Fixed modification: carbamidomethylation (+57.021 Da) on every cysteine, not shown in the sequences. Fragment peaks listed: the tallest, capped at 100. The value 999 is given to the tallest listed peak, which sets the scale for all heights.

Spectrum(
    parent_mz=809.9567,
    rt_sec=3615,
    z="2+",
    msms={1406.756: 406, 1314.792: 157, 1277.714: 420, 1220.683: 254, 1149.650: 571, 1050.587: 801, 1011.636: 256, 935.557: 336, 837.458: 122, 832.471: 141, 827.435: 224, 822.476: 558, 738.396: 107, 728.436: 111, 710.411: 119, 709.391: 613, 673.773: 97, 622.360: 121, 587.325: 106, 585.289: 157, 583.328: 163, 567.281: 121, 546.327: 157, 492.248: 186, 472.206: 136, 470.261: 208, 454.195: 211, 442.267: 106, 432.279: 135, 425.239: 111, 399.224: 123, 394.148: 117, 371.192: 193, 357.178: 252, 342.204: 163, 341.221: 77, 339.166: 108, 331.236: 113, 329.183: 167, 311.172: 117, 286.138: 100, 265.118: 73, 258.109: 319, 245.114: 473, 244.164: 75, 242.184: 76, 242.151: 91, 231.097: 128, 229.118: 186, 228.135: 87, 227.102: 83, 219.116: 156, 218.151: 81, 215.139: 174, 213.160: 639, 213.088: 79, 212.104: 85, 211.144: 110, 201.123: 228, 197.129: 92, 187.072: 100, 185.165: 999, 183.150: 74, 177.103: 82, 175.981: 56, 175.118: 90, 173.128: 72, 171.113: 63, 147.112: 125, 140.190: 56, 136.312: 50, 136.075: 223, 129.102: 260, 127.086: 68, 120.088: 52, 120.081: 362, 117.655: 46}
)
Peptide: LVEGAVDIIYNTLAK [very strong]
Elemental formula: C74H123N17O23 | Theoretical neutral mass: 1617.8978 Da | Precursor mass error: +0.7 ppm | Share of listed intensity explained: 63% | Cleavages seen: 13 of 14 | Source protein: Glutamate--tRNA ligase (gltX, B0MJ99) | Organism: Anaerostipes caccae
Annotated peaks: 129.102 y1-18, 136.075 Imm-Y, 147.112 y1, 171.113 int AV, 185.165 a2, 187.072 int EG, 197.129 int TL-18, 201.123 y2-17, 213.160 b2, 215.139 int TL, 218.151 y2, 228.135 int GAV, 229.118 int VE, 258.109 int EGA, 286.138 int VEG, 311.172 int NTL-18, 329.183 int NTL, 331.236 y3, 342.204 b3, 357.178 int VEGA, 399.224 b4, 432.279 y4, 442.267 a5, 470.261 b5, 492.248 int IYNT, 546.327 y5, 709.391 y6, 822.476 y7, 935.557 y8, 1050.587 y9, 1149.650 y10, 1220.683 y11, 1277.714 y12, 1406.756 y13

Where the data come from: Species in the dataset: Anaerostipes caccae and Pseudoramibacter alactolyticus. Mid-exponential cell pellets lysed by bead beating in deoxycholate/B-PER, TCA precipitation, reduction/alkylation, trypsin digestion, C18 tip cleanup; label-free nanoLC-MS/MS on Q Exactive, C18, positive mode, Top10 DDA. The sample: material: cells; time: mid-exponential phase. The proteins had been digested by trypsin. Mass spectrometer Q Exactive, fragmentation HCD.